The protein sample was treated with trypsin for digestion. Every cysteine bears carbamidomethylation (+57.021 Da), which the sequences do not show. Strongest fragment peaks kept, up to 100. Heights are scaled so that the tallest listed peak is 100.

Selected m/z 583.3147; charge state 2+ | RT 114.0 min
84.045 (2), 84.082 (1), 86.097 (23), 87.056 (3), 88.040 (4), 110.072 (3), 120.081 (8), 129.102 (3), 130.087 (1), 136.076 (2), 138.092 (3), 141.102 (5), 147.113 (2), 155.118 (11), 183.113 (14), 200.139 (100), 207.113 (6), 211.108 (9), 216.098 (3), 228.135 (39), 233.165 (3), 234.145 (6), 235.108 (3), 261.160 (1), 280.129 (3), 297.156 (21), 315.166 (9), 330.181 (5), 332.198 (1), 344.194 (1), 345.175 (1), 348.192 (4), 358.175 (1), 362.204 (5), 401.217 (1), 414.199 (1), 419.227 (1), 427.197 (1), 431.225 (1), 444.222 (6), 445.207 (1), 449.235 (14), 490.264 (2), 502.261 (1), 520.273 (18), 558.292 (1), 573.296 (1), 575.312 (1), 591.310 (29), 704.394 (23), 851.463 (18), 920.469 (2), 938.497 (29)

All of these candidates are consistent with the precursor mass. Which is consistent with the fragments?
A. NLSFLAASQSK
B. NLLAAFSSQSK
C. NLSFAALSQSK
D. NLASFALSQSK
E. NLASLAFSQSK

Final answer: A, NLSFLAASQSK.

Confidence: 99%
Matched peaks: y1 at 147.11, y2 at 234.15, y3 at 362.20, y4 at 449.24, y5 at 520.27, y6 at 591.31, y7 at 704.39, y8 at 851.46, y9 at 938.50, b2 at 228.14, b3 at 315.17, y1-H2O at 129.10, y1-NH3 at 130.09, y3-H2O at 344.19, y3-NH3 at 345.18, y4-H2O at 431.23, y5-H2O at 502.26, y6-H2O at 573.30, b2-NH3 at 211.11, b3-H2O at 297.16, b4-H2O at 444.22, b4-NH3 at 445.21, b5-NH3 at 558.29, a1 at 87.06, a2 at 200.14, internal-SF-CO at 207.11, internal-SQ at 216.10, internal-FL-CO at 233.17, internal-SF at 235.11, internal-FL at 261.16, internal-LSF-H2O at 330.18, internal-FLA at 332.20, internal-LSF at 348.19, internal-AASQ at 358.18, internal-SFLA at 419.23, immonium Q-NH3 at 84.05, immonium K-NH3 at 84.08, immonium L/I at 86.10, immonium F at 120.08